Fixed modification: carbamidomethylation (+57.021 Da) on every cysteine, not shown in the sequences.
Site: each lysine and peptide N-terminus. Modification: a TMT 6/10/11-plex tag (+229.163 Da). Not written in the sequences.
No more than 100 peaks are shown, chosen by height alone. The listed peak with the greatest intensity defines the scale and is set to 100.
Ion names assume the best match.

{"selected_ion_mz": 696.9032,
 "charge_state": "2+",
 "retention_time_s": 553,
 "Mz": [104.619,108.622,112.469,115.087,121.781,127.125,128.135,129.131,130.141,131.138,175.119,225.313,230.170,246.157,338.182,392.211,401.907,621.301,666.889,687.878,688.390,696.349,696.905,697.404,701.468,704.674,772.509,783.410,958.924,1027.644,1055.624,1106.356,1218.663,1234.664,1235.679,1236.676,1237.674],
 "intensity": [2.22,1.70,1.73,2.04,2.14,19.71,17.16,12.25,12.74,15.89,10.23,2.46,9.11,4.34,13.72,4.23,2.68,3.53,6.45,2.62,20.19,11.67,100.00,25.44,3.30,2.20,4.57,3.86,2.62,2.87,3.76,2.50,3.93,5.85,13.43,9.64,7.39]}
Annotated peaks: y1 175.119, y2 338.182, y5 621.301, b2 701.468, b3 772.509, b6 1055.624, p-NH3²⁺ 688.390, p²⁺ 696.905, whole tag 230.170, reporter ion 127.125, reporter ion 128.135, reporter ion 129.131, reporter ion 130.141, reporter ion 131.138, p²⁺ M+1 697.404
Best candidate: NKAPGEYR (probable, 95%)
Chemical formula: C56[13C]8H103N15[15N]2O17; Calculated monoisotopic mass: 1391.7927 Da; Precursor mass error: -0.6 ppm; Intensity explained: 73%; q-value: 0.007; Protein's organism: Gallus gallus; Stretches of unproven order: N1-K2, P4-E6

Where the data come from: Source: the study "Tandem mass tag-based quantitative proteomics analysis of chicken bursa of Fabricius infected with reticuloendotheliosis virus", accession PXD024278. The biological source of the sample is Gallus gallus. The sample: strain: specific-pathogen-free chicken; material: bursa of Fabricius; fraction: 5. Protein digestion was performed with trypsin. MS2 spectra: HCD, acquired on Q Exactive Plus.